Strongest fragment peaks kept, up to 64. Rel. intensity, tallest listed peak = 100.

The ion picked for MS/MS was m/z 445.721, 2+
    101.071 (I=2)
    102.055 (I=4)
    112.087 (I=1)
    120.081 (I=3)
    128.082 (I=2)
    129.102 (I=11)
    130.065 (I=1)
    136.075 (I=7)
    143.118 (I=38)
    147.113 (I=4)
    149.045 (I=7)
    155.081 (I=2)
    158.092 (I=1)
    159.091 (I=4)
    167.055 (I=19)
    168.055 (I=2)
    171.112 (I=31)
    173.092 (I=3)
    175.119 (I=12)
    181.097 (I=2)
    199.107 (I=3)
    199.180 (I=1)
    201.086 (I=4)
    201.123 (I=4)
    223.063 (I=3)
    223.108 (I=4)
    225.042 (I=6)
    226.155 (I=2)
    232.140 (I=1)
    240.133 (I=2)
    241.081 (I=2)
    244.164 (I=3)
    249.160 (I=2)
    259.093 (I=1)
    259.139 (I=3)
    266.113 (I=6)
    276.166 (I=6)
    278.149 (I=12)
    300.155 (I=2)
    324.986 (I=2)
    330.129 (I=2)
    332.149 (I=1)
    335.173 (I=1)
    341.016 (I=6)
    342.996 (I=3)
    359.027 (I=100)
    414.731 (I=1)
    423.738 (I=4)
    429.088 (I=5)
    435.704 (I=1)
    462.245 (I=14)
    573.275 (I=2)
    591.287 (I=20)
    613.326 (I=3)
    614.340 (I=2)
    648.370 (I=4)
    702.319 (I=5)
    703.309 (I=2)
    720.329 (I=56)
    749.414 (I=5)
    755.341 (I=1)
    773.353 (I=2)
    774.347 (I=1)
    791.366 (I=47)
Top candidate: VAEEWTR - 0.99
Modifications: none | Chemical formula: C39H59N11O13 | Cleavages seen: 6 of 6 | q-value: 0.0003 | Species: Marchantia polymorpha | Order not fixed by the main ion series: none
Matched peaks:
| m/z | ion |
|---|---|
| 102.06 | immonium E |
| 112.09 | immonium R-NH3 |
| 143.12 | a2 |
| 158.09 | y1-NH3 |
| 159.09 | immonium W |
| 171.11 | b2 |
| 173.09 | internal AE-CO |
| 175.12 | y1 |
| 201.09 | internal AE |
| 241.08 | internal EE-H2O |
| 259.09 | internal EE |
| 259.14 | y2-NH3 |
| 276.17 | y2 |
| 300.16 | b3 |
| 330.13 | internal AEE |
| 462.25 | y3 |
| 573.28 | y4-H2O |
| 591.29 | y4 |
| 702.32 | y5-H2O |
| 703.31 | y5-NH3 |
| 720.33 | y5 |
| 773.35 | y6-H2O |
| 774.35 | y6-NH3 |
| 791.37 | y6 |

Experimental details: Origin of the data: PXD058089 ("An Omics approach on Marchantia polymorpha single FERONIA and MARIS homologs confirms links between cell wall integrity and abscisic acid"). The sample was prepared from Marchantia polymorpha. Proteolysis: trypsin. Data were collected with HCD fragmentation on Q Exactive Plus.